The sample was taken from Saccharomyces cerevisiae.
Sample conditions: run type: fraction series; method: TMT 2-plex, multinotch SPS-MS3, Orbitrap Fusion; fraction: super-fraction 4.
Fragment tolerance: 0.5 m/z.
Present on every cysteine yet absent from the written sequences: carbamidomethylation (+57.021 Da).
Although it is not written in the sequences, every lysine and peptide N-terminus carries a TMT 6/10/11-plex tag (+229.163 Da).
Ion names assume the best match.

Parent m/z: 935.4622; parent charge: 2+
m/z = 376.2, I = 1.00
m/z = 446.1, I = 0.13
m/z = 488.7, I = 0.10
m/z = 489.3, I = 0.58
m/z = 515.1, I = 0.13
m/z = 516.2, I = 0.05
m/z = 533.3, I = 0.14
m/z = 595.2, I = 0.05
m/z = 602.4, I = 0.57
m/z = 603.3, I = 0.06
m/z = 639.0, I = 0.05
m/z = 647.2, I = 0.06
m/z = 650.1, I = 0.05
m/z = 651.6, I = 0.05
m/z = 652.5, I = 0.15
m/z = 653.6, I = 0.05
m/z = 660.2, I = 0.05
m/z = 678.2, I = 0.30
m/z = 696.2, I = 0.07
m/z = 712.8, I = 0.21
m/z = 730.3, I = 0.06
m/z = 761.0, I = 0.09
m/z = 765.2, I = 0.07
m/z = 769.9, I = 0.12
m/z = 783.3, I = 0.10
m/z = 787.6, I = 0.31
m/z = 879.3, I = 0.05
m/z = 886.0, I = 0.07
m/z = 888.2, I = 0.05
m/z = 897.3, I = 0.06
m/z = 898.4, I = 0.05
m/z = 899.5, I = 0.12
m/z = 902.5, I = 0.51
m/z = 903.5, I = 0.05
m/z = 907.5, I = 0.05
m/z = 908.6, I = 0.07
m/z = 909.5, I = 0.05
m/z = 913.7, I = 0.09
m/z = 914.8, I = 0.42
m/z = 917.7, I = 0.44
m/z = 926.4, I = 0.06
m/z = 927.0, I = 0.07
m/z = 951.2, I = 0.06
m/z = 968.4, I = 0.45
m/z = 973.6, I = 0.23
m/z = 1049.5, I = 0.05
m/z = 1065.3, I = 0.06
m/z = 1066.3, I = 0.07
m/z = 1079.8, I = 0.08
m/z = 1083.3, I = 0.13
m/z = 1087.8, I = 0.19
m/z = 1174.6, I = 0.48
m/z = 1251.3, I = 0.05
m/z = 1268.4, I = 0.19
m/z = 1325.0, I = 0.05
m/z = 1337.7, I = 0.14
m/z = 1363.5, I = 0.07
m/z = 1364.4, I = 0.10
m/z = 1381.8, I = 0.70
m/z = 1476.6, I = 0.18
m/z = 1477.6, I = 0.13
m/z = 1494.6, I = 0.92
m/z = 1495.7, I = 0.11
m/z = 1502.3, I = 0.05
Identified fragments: nothing assigned
ID: none found
Neutral mass: 1868.910 Da